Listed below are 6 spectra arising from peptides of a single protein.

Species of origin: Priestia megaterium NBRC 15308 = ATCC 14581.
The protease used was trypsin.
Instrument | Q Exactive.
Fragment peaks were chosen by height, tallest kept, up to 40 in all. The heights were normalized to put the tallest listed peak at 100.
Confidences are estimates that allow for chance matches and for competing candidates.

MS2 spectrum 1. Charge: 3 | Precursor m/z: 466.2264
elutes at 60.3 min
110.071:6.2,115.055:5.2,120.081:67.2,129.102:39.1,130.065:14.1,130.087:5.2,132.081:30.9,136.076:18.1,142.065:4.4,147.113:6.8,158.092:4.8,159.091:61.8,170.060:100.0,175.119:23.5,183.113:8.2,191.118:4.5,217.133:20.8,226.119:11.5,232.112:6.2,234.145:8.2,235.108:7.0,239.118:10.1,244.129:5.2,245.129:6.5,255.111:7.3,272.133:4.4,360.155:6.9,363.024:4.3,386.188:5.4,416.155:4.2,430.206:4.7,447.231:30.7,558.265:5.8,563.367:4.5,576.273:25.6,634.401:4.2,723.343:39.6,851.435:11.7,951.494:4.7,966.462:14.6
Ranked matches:
1) WPFDKFESANR	0.99
Interpreted peaks: 120.081 = immonium F, 159.091 = immonium W, 723.343 = y6+, 447.231 = y4+, 576.273 = y5+, 175.119 = y1+, 217.133 = int(PF-CO), 966.462 = y8+, 851.435 = y7+, 360.155 = int(PFD), 245.129 = int(PF), 558.265 = y5-H2O+, 244.129 = int(DK), 158.092 = y1-NH3+, 430.206 = y4-NH3+, 272.133 = y2-NH3+

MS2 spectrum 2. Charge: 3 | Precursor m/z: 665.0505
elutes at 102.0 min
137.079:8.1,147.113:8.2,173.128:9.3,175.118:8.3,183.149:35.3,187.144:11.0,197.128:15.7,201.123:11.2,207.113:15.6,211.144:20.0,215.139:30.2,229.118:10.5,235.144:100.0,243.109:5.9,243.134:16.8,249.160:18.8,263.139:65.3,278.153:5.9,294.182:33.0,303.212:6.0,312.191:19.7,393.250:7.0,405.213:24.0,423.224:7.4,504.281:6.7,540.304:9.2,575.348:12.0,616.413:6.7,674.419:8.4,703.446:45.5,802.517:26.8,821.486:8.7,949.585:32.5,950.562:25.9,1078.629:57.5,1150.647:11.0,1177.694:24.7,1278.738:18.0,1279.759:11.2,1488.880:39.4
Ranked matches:
1) VYIEPLTVEFVSSIIRK	0.99
Interpreted peaks: 235.144 = a2+, 263.139 = b2+, 1078.629 = y9+, 703.446 = y6+, 1488.880 = y13+, 183.149 = int(PL-CO), 294.182 = int(PLT-H2O), 949.585 = y8+, 215.139 = int(LT), 802.517 = y7+, 1177.694 = y10+, 211.144 = int(PL), 312.191 = int(PLT), 1278.738 = y11+, 243.134 = int(IE), 197.128 = int(LT-H2O), 201.123 = int(TV), 187.144 = int(LT-CO), 229.118 = int(VE), 173.128 = int(TV-CO), 540.304 = int(PLTVE), 147.113 = y1+, 393.250 = y7-NH3++, 616.413 = y5+, 303.212 = y2+

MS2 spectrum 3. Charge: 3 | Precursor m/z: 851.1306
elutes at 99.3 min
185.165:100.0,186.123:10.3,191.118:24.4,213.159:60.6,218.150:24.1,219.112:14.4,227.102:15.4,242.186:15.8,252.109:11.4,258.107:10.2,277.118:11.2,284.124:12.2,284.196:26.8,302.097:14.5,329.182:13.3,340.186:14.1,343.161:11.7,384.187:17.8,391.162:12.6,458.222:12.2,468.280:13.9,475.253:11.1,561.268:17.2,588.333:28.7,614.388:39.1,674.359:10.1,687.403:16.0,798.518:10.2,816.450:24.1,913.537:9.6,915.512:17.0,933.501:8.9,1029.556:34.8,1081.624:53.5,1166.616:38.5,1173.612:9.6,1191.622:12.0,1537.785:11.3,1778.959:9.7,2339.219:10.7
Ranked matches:
1) VIAFENVLKEEIHNVEVLQEAK	0.99
Interpreted peaks: 185.165 = a2+, 213.159 = b2+, 1166.616 = y10+, 1029.556 = y9+, 588.333 = y5+, 284.196 = b3+, 191.118 = int(AF-CO), 218.150 = y2+, 816.450 = y7+, 915.512 = y8+, 687.403 = y6+, 242.186 = int(LK), 219.112 = int(AF), 329.182 = y3-H2O+, 391.162 = int(FEN), 458.222 = y4-NH3+, 343.161 = int(ENV), 252.109 = int(HN), 1537.785 = y13+, 277.118 = int(FE), 475.253 = y4+, 2339.219 = y20+, 258.107 = int(QE), 1778.959 = y15+

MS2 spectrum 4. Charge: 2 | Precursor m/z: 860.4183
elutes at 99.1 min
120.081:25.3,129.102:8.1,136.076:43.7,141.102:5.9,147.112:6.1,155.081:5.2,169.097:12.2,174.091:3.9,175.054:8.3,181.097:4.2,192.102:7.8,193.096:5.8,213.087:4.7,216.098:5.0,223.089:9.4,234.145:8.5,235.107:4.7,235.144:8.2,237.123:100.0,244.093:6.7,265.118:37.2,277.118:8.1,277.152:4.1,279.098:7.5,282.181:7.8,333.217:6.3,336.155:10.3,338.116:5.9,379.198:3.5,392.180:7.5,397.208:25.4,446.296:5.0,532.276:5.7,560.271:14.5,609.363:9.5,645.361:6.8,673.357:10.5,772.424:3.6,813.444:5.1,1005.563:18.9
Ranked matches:
1) TYACFEPALDYIVSK	0.99
Interpreted peaks: 237.123 = a2+, 136.076 = immonium Y, 265.118 = b2+, 397.208 = int(PALD), 120.081 = immonium F, 1005.563 = y9+, 560.271 = int(PALDY), 169.097 = int(PA), 673.357 = int(PALDYI), 336.155 = b3+, 609.363 = y5+, 234.145 = y2+, 175.054 = int(AC), 277.118 = int(FE), 129.102 = y1-H2O+, 282.181 = int(PAL), 279.098 = int(DY), 392.180 = int(LDY), 333.217 = y3+, 147.112 = y1+, 141.102 = int(PA-CO), 338.116 = int(YAC), 446.296 = y4+, 235.107 = int(YA), 277.152 = int(YI)

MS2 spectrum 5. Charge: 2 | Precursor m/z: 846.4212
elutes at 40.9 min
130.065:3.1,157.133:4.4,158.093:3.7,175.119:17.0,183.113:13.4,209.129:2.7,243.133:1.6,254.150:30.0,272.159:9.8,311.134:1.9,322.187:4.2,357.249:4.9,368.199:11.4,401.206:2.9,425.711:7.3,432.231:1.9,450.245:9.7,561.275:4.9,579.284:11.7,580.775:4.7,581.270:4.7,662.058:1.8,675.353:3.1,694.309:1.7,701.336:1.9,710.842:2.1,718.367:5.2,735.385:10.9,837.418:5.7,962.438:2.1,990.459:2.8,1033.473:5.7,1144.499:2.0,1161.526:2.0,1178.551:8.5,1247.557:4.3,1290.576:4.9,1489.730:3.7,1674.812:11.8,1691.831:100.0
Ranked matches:
1) LSAIEQAEDREQFR	0.99
Interpreted peaks: 1691.831 = precursor+, 254.150 = b3-H2O+, 175.119 = y1+, 183.113 = b2-H2O+, 579.284 = y4+, 735.385 = y5+, 272.159 = b3+, 450.245 = y3+, 1178.551 = y9+, 837.418 = precursor-H2O++, 1033.473 = y8-NH3+, 718.367 = y5-NH3+, 561.275 = y4-H2O+, 1290.576 = y10-NH3+, 581.270 = y9-NH3++, 580.775 = y9-H2O++, 322.187 = y2+, 158.093 = y1-NH3+, 962.438 = y7-NH3+, 710.842 = y11++, 1161.526 = y9-NH3+, 432.231 = y3-H2O+, 243.133 = int(IE)

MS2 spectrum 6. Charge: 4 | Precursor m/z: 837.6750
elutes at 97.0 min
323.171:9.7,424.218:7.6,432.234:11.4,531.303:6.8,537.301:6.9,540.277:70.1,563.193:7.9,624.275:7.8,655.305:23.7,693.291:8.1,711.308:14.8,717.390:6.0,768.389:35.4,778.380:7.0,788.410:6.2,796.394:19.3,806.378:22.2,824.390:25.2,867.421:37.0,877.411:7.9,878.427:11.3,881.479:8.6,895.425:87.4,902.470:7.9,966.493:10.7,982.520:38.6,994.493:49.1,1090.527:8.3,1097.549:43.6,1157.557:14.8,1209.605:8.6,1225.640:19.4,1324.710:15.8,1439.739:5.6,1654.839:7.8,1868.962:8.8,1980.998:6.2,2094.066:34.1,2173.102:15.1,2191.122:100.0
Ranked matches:
1) AGVHSGDSIAVYPPQTLSQDVKDTIIDYTTR	0.99
Interpreted peaks: 2191.122 = y19+, 895.425 = b10+, 540.277 = y4+, 994.493 = b11+, 1097.549 = y9+, 982.520 = y8+, 768.389 = y6+, 2094.066 = y18+, 824.390 = b9+, 655.305 = y5+, 806.378 = b9-H2O+, 1225.640 = y10+, 796.394 = a9+, 1324.710 = y11+, 2173.102 = y19-H2O+, 1157.557 = b12+, 711.308 = b8+, 432.234 = y7-H2O++, 323.171 = int(PPQ), 1868.962 = y16+, 881.479 = y7+, 693.291 = b8-H2O+, 877.411 = b10-H2O+, 1654.839 = y14+, 624.275 = b7+, 424.218 = int(PPQT), 537.301 = int(PPQTL), 1439.739 = y12+

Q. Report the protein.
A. Carbamoyl phosphate synthase large chain (carB, A0A0B6AD44).

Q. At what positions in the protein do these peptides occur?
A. VYIEPLTVEFVSSIIRK (64-80), LSAIEQAEDREQFR (120-133), TYACFEPALDYIVSK (342-356), WPFDKFESANR (360-370), VIAFENVLKEEIHNVEVLQEAK (465-486), AGVHSGDSIAVYPPQTLSQDVKDTIIDYTTR (776-806).

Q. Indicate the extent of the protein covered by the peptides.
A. Coverage = 110/1070 residues = 10%.